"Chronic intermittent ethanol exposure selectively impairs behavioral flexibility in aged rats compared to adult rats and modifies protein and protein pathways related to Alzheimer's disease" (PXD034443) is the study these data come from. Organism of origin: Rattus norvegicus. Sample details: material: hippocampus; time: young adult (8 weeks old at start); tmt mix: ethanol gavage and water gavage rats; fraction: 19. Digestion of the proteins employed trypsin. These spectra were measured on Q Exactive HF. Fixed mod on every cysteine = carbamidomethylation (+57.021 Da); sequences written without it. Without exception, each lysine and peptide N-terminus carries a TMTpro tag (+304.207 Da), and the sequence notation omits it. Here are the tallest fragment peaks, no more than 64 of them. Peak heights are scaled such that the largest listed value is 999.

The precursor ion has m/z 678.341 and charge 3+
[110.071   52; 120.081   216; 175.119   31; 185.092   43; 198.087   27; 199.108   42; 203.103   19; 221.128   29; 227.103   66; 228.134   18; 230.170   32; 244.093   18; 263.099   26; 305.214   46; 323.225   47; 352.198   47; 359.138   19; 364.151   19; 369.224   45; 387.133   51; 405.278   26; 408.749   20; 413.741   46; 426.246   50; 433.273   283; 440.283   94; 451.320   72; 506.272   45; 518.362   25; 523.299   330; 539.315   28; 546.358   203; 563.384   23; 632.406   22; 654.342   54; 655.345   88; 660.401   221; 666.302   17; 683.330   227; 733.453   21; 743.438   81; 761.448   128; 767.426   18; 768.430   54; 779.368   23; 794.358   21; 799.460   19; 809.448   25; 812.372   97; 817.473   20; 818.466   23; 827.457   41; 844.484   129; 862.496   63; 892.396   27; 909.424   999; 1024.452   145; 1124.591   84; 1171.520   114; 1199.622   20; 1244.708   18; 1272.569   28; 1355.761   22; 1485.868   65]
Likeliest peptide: QLNTTFDPECPGPPR
Est. probability: 0.99
Mods: only the fixed ones
Explained intensity: 80%
Bond coverage: 13 of 14
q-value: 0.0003
Source protein: Phosphoinositide phospholipase C (Plcd3, A0ABK0LMR7)
Protein positions: 641-655
Protein's organism: Rattus norvegicus
Residues the ladder does not order: none
Assignments: 120.08 F immonium, 175.12 y1, 185.09 int TT-H2O, 199.11 int PE-CO, 203.10 int TT, 227.10 int PE, 228.13 int LN, 305.21 whole tag, 352.20 y3-NH3, 364.15 int TFD, 369.22 y3, 387.13 int PEC, 405.28 a1, 426.25 y4, 433.27 b1, 506.27 y5-NH3, 518.36 a2, 523.30 y5, 546.36 b2, 632.41 a3, 660.40 b3, 666.30 y6-NH3, 683.33 y6, 733.45 a4, 743.44 b4-H2O, 761.45 b4, 794.36 y7-H2O, 812.37 y7, 844.48 b5-H2O, 862.50 b5, 892.40 y8-NH3, 909.42 y8, 1024.45 y9, 1124.59 b7, 1171.52 y10, 1272.57 y11